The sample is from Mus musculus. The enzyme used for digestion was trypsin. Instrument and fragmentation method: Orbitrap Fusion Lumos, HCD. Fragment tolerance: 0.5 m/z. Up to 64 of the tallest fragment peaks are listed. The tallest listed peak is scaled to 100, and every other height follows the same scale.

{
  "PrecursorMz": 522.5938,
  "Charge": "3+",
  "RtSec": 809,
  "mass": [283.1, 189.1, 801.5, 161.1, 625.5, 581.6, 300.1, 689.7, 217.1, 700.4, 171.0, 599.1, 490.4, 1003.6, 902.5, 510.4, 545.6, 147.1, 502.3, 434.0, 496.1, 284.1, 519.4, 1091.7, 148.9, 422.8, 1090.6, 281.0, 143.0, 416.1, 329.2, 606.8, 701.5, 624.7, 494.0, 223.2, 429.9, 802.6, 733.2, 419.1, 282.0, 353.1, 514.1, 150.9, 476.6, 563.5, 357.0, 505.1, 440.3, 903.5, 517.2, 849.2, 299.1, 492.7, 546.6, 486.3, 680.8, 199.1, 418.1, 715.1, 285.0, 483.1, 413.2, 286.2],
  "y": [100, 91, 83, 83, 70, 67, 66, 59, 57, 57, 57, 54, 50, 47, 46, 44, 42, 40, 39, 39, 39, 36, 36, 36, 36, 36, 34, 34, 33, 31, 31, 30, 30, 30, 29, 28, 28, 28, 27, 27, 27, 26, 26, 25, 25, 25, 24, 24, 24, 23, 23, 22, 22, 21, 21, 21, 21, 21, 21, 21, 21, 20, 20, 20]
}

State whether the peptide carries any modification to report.
Modifications to report: none.

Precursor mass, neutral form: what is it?
Using (m/z − 1.00728) × 3, the mass is 1564.760 Da.

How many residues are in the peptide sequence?
15 residues in total.

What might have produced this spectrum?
{"TSESASTTTTTHITK": 0.99}

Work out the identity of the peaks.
[(189.1, "b2"), (801.5, "y7"), (161.1, "a2"), (581.6, "y11 2+"), (300.1, "b3-H2O or y5 2+"), (689.7, "y13 2+"), (700.4, "y6"), (1003.6, "y9"), (902.5, "y8"), (545.6, "y10 2+"), (147.1, "y1"), (502.3, "y9 2+"), (434.0, "b9 2+"), (1090.6, "y10"), (701.5, "y6 M+1"), (624.7, "y12 2+"), (802.6, "y7 M+1"), (733.2, "y14 2+"), (903.5, "y8 M+1"), (680.8, "y13-NH3 2+ or y13-H2O 2+")]